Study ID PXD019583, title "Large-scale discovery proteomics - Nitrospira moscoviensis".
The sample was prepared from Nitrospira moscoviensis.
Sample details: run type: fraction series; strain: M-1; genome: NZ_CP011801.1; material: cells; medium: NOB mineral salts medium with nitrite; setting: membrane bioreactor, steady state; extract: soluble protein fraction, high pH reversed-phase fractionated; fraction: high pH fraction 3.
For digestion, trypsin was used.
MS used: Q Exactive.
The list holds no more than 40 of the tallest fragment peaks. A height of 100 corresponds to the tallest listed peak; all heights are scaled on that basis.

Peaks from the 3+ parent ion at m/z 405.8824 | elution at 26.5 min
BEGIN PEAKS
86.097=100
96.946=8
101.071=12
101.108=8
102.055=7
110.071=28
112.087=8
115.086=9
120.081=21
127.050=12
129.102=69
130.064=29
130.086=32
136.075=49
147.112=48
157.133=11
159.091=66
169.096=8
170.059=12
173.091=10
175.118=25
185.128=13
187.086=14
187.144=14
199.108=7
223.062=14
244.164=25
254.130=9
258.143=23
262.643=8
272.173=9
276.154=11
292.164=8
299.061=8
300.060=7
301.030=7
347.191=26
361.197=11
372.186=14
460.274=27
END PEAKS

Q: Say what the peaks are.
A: immonium L/I 86.097, a1 101.108, immonium E 102.055, y1-H2O 129.102, y1-NH3 130.086, y1 147.112, int LA-CO 157.133, immonium W 159.091, int LA 185.128, int PT 199.108, y2-H2O 258.143, y2 276.154, y3 347.191, b3 372.186, y4 460.274

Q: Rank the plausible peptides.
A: KNEPTWLAEK
Posterior probability: 99%

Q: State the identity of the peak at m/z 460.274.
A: Ion y4 is the peak at m/z 460.274: the last 4 residues (LAEK), charge 1+.

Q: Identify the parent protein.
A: Glucokinase (glk, A0A0K2G7X1), residues 231 to 240.

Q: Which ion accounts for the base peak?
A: m/z 86.097, ion immonium L/I, the immonium ion of leucine or isoleucine.

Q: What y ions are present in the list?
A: y1, y2, y3 and y4.